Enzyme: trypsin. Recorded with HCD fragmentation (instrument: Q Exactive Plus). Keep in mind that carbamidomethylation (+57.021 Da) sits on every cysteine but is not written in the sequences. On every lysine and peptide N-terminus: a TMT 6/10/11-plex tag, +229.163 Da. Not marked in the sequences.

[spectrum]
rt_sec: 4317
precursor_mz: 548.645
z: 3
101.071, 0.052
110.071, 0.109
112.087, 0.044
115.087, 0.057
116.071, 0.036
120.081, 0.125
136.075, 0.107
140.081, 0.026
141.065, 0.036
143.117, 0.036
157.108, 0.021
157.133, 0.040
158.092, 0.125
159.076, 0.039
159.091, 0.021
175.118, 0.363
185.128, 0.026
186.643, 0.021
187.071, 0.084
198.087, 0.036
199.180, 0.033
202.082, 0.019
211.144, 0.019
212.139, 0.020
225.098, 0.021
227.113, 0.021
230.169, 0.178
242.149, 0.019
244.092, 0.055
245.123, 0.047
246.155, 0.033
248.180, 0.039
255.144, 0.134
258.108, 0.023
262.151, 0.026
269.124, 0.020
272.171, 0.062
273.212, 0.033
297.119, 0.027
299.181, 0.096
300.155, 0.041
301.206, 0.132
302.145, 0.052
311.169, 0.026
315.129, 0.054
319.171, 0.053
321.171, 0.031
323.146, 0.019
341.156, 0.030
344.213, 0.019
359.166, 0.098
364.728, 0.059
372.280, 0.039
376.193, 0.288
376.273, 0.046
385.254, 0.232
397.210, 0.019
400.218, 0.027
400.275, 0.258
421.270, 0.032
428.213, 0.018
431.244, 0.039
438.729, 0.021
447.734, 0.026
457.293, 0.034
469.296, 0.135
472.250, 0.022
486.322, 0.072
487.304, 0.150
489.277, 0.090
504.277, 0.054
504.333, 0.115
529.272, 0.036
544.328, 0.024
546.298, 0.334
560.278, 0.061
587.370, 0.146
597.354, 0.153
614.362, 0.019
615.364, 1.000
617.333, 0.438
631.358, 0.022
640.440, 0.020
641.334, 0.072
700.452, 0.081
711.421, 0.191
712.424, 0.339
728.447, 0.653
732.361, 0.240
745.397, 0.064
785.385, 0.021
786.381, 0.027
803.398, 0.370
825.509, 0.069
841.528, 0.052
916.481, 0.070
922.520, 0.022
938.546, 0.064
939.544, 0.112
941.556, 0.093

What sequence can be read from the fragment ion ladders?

The precursor appears at m/z 548.645 with charge 3+; its neutral mass is 1642.913 Da.

y ions, from the C-terminus, starting at water plus a proton (19.018):
y1 175.118: +156.100 = R
y2 262.151: +87.033 = S
y3 319.171: +57.020 = G
y4 376.193: +57.022 = G
y5 489.277: +113.084 = L/I
y6 546.298: +57.021 = G
y7 617.333: +71.035 = A
y8 732.361: +115.028 = D
y9 803.398: +71.037 = A
y10 916.481: +113.083 = L/I
Mass difference, last y ion to MH+: 727.44 = an unread stretch

In the b series, reading runs from the N-terminus and begins at a proton (1.007):
b1 301.206: +300.199 = A with the terminal +229.16
b2 400.275: +99.069 = V
b3 487.304: +87.029 = S
b4 615.364: +128.060 = Q
b5 728.447: +113.083 = L/I
b6 841.528: +113.081 = L/I

The peptide assignment is AVSQLIADAGIGGSR, for which the calculated mass is 1642.921 Da. The steps do not tell L from I, so the letters chosen there are not shown by the ladders.

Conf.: confident, 99%
Marked peaks:
101.071: immonium Q
112.087: immonium R-17
157.108: y1-18
157.133: internal IA-28
158.092: y1-17
159.076: internal AD-28
175.118: y1
185.128: internal IA
187.071: internal AD
202.082: internal GGS
230.169: whole tag
242.149: internal QL
244.092: internal DAG
245.123: y2-17
258.108: internal ADA
262.151: y2
273.212: a1
300.155: internal IAD
301.206: b1
302.145: y3-17
315.129: internal ADAG
319.171: y3
359.166: y4-17
372.280: a2
376.193: y4
400.275: b2
469.296: b3-18
472.250: y5-17
487.304: b3
489.277: y5
529.272: y6-17
546.298: y6
587.370: a4
597.354: b4-18
615.364: b4
617.333: y7
700.452: a5
711.421: b5-17
728.447: b5
732.361: y8
785.385: y9-18
803.398: y9
841.528: b6
916.481: y10